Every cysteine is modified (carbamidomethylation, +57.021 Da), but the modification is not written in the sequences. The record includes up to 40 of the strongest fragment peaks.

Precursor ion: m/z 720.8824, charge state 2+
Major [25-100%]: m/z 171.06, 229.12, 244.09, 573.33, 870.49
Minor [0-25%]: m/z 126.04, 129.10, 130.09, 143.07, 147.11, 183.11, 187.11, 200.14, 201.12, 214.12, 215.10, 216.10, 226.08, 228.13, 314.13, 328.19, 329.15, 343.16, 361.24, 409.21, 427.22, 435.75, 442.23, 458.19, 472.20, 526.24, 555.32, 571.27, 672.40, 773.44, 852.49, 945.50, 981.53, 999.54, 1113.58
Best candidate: IDVNEPTVPDTIK - 99%
Mods: none
Formula: C63H105N15O23
Matched intensity: 81%
Protein match: ATP-dependent Clp protease, ATP-binding subunit clpA (Pden_3812, A1B8N4)
Residues: 353-365
Peak identities:
mz,ion
147.11,y1
361.24,y3
573.33,y5
672.40,y6
773.44,y7
870.49,y8
435.75,y8^2
999.54,y9
1113.58,y10
229.12,b2
328.19,b3
442.23,b4
571.27,b5
129.10,y1-H2O
130.09,y1-NH3
555.32,y5-H2O
852.49,y8-H2O
981.53,y9-H2O
201.12,a2
187.11,int(DV-CO)
214.12,int(VN)
215.10,int(DV)
216.10,int(NE-CO)
226.08,int(NE-H2O)
244.09,int(NE)
314.13,int(PDT)
329.15,int(DVN)
343.16,int(VNE)
458.19,int(DVNE)

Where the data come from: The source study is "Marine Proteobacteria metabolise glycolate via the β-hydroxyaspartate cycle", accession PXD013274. Species: Paracoccus denitrificans PD1222. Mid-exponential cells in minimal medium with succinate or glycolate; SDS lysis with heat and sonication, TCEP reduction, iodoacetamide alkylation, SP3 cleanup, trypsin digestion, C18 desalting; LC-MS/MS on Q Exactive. The peptides result from digestion with trypsin. The mass spectrometer used for acquisition was Q Exactive.